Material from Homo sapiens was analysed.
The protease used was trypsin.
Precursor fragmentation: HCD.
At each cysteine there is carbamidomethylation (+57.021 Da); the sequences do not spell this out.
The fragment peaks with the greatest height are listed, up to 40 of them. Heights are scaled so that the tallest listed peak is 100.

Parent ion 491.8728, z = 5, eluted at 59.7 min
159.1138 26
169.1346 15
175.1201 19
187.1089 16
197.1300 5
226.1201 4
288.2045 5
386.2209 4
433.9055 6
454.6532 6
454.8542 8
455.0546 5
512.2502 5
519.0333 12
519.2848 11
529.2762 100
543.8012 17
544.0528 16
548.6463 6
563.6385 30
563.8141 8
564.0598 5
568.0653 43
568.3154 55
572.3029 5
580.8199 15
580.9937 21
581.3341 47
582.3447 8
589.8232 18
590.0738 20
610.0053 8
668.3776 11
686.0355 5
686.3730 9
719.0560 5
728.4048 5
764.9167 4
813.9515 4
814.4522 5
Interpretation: VSPVLRDFLERMLVRDPQER
Estimated confidence: highly likely, 90%
Molecular formula: C107H179N33O31S; Intensity explained: 37%; Cleavages seen: 6 of 19; Protein's organism: Homo sapiens; Precursor neutral mass: 2454.328 Da; Residues whose order the peaks leave open: V1-S2, P3-D7, F8-E10, M12-D16, P17-E19
Interpreted peaks:
159.1138 a2
175.1201 y1
187.1089 b2
433.9055 y10 3+
454.6532 y18 5+
454.8542 y18 5+ iso1
455.0546 y18 5+ iso2
512.2502 y4-NH3
529.2762 y4
563.6385 y13 3+
572.3029 y9 2+